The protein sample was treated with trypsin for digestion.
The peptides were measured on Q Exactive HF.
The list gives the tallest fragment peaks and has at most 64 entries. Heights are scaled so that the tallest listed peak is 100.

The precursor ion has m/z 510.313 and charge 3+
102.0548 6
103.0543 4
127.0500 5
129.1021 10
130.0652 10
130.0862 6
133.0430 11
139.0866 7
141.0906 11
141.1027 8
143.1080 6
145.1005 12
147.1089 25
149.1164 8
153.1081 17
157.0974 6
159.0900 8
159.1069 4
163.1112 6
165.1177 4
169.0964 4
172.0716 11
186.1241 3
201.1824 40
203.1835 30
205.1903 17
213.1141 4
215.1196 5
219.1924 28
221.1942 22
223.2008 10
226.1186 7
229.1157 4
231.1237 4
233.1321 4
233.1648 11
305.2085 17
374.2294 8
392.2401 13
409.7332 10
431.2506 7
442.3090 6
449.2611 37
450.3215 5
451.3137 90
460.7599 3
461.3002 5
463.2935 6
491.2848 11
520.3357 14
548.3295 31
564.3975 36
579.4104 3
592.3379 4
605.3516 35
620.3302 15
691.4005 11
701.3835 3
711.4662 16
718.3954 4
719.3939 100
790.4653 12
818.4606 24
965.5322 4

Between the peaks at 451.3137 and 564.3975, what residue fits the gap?
The residue matching the gap of 113.0838 is leucine or isoleucine (L/I), residue mass 113.0841.

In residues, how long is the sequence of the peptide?
9 residues in total.

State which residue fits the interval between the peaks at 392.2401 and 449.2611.
The gap equals 57.0210 and corresponds to glycine (G), which has a residue mass of 57.0215.

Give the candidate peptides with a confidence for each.
[+304.2054]-SGVGNVFIK[+304.2054]
How sure: near certain

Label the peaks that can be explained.
451.3137 → y1
564.3975 → y2
711.4662 → y3
392.2401 → b1
449.2611 → b2
548.3295 → b3
605.3516 → b4
719.3939 → b5
818.4606 → b6
965.5322 → b7
431.2506 → b2-H2O
701.3835 → b5-H2O
520.3357 → a3
691.4005 → a5
790.4653 → a6
129.1021 → internal GV-CO
157.0974 → internal GV
172.0716 → internal GN
305.2085 → cleaved tag